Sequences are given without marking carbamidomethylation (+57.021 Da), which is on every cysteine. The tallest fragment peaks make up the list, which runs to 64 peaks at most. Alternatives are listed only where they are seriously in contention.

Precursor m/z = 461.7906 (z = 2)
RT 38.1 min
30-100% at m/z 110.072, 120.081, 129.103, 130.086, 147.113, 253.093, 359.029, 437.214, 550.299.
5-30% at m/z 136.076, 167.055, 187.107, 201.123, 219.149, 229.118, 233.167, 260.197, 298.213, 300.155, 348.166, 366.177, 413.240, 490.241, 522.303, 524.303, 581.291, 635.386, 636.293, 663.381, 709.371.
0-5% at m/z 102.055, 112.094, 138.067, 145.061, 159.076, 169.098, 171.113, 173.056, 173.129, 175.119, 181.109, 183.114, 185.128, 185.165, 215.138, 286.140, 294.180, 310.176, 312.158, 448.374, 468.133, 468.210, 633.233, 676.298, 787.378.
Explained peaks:
110.072,H immonium
129.103,y1-18
130.086,y1-17
147.113,y1
185.128,int(LA)
201.123,int(DL-28)
229.118,int(DL)
253.093,b2
260.197,y2
298.213,int(LAL)
300.155,int(DLA)
348.166,b3-18
366.177,b3
413.240,int(DLAL)
437.214,b4
522.303,a5
550.299,b5
635.386,a6
663.381,b6
Call: HDLALIIK - 99%
Mods: none | Theoretical neutral mass: 921.5648 Da | Error: +2.1 ppm | Explained intensity: 66% | Bonds covered: 6 of 7 | Observed mass: 921.567 Da | Order not shown by the fragments: H1-D2

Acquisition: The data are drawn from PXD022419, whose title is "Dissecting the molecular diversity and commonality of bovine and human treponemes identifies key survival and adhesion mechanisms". Experimental condition: organism: Treponema pedis; material: cell pellet. The peptides result from digestion with trypsin. The instrument was Q Exactive.